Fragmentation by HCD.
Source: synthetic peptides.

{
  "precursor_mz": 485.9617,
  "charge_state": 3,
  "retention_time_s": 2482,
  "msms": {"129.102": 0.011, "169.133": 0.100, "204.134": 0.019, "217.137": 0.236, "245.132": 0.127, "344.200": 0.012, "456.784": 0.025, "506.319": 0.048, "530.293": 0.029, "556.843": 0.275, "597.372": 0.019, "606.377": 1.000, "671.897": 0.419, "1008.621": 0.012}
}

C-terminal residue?
K (lysine).

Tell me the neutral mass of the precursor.
A neutral mass of 1454.863 Da follows from (m/z − 1.00728) × 3.

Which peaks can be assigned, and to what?
* 204.13 = y2 +GK
* 530.29 = y6
* 456.78 = y9^2+ +LRI
* 506.32 = y10^2+ +V
* 556.84 = y11^2+ +T
* 606.38 = y12^2+ +V
* 671.90 = y13^2+ +M
* 245.13 = b2 +IM
* 344.20 = b3 +V
* 129.10 = y1-18
* 597.37 = y12-18^2+
* 217.14 = a2

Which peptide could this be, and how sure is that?
1. IMVTVLRIPSAAGK (prob. 99%)

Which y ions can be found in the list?
y2, y6, y9, y10, y11, y12 and y13.